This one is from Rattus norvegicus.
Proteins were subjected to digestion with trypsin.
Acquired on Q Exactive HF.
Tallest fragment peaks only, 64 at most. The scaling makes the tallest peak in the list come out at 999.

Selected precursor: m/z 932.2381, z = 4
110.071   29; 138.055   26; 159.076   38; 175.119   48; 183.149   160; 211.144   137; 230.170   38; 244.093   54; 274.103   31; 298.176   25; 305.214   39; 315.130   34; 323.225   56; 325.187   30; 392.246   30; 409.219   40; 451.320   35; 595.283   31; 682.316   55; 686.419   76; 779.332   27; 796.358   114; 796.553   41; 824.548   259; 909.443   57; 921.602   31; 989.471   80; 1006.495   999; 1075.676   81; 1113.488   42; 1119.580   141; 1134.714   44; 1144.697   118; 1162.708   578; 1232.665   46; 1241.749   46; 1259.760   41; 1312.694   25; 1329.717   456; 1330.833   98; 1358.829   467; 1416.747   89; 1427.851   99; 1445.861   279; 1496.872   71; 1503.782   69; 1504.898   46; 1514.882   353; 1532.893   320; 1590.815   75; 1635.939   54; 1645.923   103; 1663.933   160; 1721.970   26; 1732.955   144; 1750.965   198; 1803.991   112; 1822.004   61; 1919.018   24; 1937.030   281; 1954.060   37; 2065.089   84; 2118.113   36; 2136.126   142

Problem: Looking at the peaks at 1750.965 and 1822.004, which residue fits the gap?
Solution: The gap amounts to 71.039; the matching residue is alanine (A) at residue mass 71.037.

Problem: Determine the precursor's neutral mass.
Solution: 3724.923 Da, the result of (m/z minus 1.00728) times 4.

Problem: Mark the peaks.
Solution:
175.119: y1 +R
409.219: y3 +FS
595.283: y5 +GE
682.316: y6 +S
796.358: y7 +N
909.443: y8 +L
1006.495: y9 +P
1119.580: y10 +L
1232.665: y11 +L
1329.717: y12 +P
1416.747: y13 +S
1503.782: y14 +S
1590.815: y15 +S
392.246: b1 +[TMTpro]-S
824.548: b2 +K[TMTpro]
921.602: b3 +P
1075.676: b5 +PG
1162.708: b6 +S
1259.760: b7 +P
1358.829: b8 +V
1445.861: b9 +S
1532.893: b10 +S
1663.933: b11 +M
1750.965: b12 +S
1822.004: b13 +A
1937.030: b14 +D
2065.089: b15 +Q
2136.126: b16 +A
779.332: y7-NH3
989.471: y9-NH3
1312.694: y12-NH3
1144.697: b6-H2O
1241.749: b7-H2O
1427.851: b9-H2O
1514.882: b10-H2O
1645.923: b11-H2O
1732.955: b12-H2O
1803.991: b13-H2O
1919.018: b14-H2O
2118.113: b16-H2O
796.553: a2
1134.714: a6
1330.833: a8
1504.898: a10
1635.939: a11
159.076: internal SA
183.149: internal PL-CO
211.144: internal PL
244.093: internal DQ
274.103: internal SAD
298.176: internal SPL
315.130: internal ADQ
325.187: internal PLN
305.214: cleaved tag

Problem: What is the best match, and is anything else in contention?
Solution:
* [TMTpro]-SK[TMTpro]PPGSPVSSMSADQASSSPLLPLNSGEFSR	99%

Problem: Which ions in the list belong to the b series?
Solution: b1, b2, b3, b5, b6, b7, b8, b9, b10, b11, b12, b13, b14, b15 and b16.

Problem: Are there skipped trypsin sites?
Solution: None were missed.

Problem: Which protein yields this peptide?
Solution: Tether containing UBX domain for GLUT4 (Aspscr1, A6HLH6), residues 188 to 218.